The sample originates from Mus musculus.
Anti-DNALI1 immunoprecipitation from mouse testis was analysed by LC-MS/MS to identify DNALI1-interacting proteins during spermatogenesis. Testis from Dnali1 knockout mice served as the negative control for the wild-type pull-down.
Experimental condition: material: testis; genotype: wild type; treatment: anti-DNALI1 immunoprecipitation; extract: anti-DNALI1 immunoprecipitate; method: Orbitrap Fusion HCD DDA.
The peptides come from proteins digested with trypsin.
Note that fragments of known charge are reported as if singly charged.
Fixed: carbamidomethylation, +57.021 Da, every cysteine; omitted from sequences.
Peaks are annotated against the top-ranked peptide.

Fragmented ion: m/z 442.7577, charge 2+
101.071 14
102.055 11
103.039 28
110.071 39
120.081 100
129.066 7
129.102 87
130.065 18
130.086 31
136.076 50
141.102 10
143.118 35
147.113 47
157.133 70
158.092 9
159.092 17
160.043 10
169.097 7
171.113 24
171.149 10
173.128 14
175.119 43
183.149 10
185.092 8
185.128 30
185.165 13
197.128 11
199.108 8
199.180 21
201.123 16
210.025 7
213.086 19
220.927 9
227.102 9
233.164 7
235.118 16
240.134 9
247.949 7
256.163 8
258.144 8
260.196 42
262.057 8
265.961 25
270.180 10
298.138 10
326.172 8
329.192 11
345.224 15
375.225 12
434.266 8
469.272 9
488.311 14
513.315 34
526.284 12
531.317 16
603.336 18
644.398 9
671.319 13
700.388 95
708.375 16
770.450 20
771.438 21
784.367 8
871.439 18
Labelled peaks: y1 +K at 147.113, y2 +L at 260.196, y3 +D at 375.225, y4 +L at 488.311, y5 +D at 603.336, y6 +P at 700.388, b2 +IA at 185.128, y1-H2O at 129.102, y1-NH3 at 130.086, a2 at 157.133, internal PDL at 326.172
Best match: IAPDLDLK
Match probability: 0.99
Modifications: none
Precursor mass error: -0.7 ppm
Intensity explained: 34%
Backbone bonds with an ion: 6 of 7
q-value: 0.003
From protein: SEC23-interacting protein (Sec23ip, Q6NZC7)
Protein positions: 833-840
Species: Mus musculus
Observed mass: 883.501 Da
Peptide ends: one end was not made by the enzyme
Residues whose order the peaks leave open: I1-A2